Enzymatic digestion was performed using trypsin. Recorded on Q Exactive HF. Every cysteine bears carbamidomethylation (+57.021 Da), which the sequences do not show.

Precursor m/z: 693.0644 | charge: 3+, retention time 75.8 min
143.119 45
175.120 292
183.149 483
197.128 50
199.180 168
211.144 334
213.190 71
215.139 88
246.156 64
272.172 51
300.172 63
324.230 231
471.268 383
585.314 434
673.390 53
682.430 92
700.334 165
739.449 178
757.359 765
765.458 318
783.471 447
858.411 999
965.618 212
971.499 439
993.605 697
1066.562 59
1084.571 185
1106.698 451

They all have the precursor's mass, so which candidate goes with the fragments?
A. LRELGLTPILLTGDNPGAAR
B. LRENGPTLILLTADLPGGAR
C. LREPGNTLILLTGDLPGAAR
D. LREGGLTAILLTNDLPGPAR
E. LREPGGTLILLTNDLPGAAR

Result: A, LRELGLTPILLTGDNPGAAR. Per candidate, the matched b and y ions number 13 for A, 2 for B, 3 for C, 2 for D and 3 for E.

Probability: 0.99
Ions assigned: 858.411 -> y9 | 757.359 -> y8 | 993.605 -> b9 | 183.149 -> internal PI-CO | 1106.698 -> b10 | 783.471 -> b7 | 971.499 -> y10 | 585.314 -> y6 | 471.268 -> y5 | 211.144 -> internal PI | 765.458 -> b7-H2O | 175.120 -> y1 | 324.230 -> internal PIL | 965.618 -> a9 | 1084.571 -> y11 | 700.334 -> y7 | 682.430 -> b6 | 215.139 -> internal LT | 246.156 -> y2 | 300.172 -> y3-NH3 | 1066.562 -> y11-H2O | 197.128 -> internal LT-H2O